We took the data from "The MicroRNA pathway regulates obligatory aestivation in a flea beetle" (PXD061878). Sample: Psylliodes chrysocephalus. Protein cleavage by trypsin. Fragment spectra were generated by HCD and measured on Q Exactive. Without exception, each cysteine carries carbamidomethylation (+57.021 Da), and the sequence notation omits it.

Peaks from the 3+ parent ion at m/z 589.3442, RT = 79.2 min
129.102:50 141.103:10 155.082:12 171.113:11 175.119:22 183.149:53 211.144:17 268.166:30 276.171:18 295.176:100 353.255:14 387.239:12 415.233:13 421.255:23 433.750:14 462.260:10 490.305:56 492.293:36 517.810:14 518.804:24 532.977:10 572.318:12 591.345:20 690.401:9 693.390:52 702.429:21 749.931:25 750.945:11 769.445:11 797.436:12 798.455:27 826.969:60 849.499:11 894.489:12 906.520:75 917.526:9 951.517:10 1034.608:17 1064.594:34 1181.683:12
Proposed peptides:
* LGPLGFFKGFIPAFVR - secure, 99%
Modified residues: none; Elemental formula: C90H132N20O17; Explained intensity: 74%; Cleavages seen: 13 of 15; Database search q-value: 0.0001; Source protein: Mitochondrial dicarboxylate carrier (PSYICH_LOCUS9761, A0A9P0CWY4); Protein positions: 244-259; Organism: Psylliodes chrysocephalus; Measured neutral mass: 1765.011 Da
Labelled peaks: 155.082 (int GP), 171.113 (b2), 175.119 (y1), 183.149 (int PL-28), 211.144 (int PL), 268.166 (b3), 276.171 (int FK), 295.176 (y5^2+), 415.233 (int PLGF), 421.255 (y3), 492.293 (y4), 517.810 (y9^2+), 572.318 (y5-17), 591.345 (y10^2+), 690.401 (int PLGFFK), 693.390 (y12^2+), 702.429 (y6), 749.931 (y13^2+), 798.455 (y14^2+), 826.969 (y15^2+), 849.499 (y7), 906.520 (y8), 917.526 (b9), 1034.608 (y9), 1064.594 (b10), 1181.683 (y10)